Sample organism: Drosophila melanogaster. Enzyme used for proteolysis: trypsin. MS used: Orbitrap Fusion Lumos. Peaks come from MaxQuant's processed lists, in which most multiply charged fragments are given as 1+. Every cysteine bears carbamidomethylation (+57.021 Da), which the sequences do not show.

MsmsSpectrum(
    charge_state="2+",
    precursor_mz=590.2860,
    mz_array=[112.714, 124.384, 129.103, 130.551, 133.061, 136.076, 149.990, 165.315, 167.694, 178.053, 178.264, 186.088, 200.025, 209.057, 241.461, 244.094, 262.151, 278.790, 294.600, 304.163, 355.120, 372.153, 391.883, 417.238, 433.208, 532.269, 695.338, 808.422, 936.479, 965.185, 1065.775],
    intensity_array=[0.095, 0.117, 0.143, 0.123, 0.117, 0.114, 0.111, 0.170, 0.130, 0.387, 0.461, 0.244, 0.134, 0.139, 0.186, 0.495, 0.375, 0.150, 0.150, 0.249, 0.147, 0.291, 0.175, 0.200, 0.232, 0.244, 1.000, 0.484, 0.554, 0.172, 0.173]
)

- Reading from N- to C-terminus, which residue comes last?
  Arginine, symbol R.

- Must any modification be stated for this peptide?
  None to report.

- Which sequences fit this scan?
  DQQIYVEER (confidence 99%)

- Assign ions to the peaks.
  {"304.16": "y(2)", "433.21": "y(3)", "532.27": "y(4)", "695.34": "y(5)", "808.42": "y(6)", "936.48": "y(7)", "244.09": "b(2)", "372.15": "b(3)", "136.08": "immonium Y"}

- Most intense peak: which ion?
  The peak at m/z 695.338 comes from y(5), that is, the last 5 residues (YVEER), charge 1+.

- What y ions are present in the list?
  y2, y3, y4, y5, y6 and y7.

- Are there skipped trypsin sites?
  No site was missed.

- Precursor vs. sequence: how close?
  The error is +0.6 ppm, given a calculated m/z of 590.2857.